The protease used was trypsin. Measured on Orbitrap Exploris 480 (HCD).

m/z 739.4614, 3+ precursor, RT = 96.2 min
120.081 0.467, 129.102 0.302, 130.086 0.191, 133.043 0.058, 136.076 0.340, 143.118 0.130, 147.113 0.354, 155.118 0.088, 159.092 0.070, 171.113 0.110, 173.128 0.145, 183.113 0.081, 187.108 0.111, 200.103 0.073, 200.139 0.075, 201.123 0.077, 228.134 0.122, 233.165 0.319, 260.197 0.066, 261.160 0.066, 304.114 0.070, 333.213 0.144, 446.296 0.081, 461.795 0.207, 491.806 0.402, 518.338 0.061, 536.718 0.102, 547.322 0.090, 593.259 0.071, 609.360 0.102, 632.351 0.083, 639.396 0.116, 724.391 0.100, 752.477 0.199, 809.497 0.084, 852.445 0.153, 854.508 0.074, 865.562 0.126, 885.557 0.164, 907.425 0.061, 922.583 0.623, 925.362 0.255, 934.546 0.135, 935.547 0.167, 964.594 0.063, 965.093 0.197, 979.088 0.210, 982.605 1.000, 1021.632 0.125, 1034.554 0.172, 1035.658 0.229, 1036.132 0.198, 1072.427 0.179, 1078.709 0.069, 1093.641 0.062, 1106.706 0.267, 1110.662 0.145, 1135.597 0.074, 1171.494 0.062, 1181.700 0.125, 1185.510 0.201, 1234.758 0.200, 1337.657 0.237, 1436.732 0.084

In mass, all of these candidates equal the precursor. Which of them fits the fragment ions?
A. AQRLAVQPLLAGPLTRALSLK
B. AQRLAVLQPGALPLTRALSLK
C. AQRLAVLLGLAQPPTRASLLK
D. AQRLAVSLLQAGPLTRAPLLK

Candidate C, AQRLAVLLGLAQPPTRASLLK.

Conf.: 99%
Assignments: 129.102 -> y1-18, 130.086 -> y1-17, 143.118 -> int. AV-28, 147.113 -> y1, 171.113 -> int. AV, 173.128 -> int. SL-28, 183.113 -> int. SL-18, 200.103 -> b2, 201.123 -> int. SL, 260.197 -> y2, 461.795 -> b9^2, 491.806 -> y9^2, 518.338 -> b10^2, 547.322 -> y10-17^2, 639.396 -> b6, 752.477 -> b7, 865.562 -> b8, 885.557 -> y8, 922.583 -> b9, 964.594 -> y9-18, 979.088 -> b19^2, 982.605 -> y9, 1035.658 -> b10, 1078.709 -> a11, 1093.641 -> y10-17, 1106.706 -> b11, 1110.662 -> y10, 1181.700 -> y11, 1234.758 -> b12